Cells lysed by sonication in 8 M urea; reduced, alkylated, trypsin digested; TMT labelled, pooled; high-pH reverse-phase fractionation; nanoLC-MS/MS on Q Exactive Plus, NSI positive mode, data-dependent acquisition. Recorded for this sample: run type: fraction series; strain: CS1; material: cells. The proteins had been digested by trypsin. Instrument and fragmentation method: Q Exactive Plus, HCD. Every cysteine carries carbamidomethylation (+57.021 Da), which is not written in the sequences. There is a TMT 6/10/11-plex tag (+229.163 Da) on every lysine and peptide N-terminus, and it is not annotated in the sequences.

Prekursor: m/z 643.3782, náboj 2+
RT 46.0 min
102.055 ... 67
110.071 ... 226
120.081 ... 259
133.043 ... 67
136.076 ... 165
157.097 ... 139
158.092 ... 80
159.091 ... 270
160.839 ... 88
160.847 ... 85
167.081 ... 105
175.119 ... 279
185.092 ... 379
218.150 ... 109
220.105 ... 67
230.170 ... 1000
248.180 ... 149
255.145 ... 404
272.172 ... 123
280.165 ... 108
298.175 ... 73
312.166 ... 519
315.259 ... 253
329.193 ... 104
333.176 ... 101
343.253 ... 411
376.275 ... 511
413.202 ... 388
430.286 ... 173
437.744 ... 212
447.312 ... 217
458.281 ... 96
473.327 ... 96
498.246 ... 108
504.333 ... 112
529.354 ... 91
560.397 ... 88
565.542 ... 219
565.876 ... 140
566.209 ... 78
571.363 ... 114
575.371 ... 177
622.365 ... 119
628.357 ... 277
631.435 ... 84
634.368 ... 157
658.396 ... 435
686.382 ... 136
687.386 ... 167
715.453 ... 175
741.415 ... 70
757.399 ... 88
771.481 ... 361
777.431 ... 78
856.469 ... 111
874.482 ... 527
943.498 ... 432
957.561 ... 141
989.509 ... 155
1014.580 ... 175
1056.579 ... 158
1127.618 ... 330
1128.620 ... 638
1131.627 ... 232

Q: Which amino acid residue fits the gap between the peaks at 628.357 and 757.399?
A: The gap equals 129.042 and corresponds to glutamate (E), which has a residue mass of 129.043.

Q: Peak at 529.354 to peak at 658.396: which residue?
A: Spacing 129.042 -> glutamate (E), residue mass 129.043.

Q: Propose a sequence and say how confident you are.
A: LSVELWGPR (confident, 99%)

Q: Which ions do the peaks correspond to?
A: 230.170 intact tag, 312.166 y3-NH3, 658.396 b4, 943.498 y8, 343.253 b1, 255.145 y2-NH3, 771.481 b5, 175.119 y1, 628.357 y5, 159.091 imm W, 315.259 a1, 1014.580 b7, 430.286 b2, 634.368 p-H2O++, 957.561 b6, 272.172 y2, 856.469 y7, 498.246 y4-NH3, 329.193 y3, 529.354 b3, 757.399 y6, 158.092 y1-NH3, 102.055 imm E

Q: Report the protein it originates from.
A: ABC-type transport auxiliary lipoprotein component domain-containing protein (E8L03_14350, A0ABX6NHB8), residues 158 to 166 (not unique: other genes encoding it, 1).

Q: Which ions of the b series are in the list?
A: b1, b2, b3, b4, b5, b6 and b7.

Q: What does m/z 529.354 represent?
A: Ion: b3. m/z: 529.354. Corresponds to the first 3 residues (LSV), charge 1+.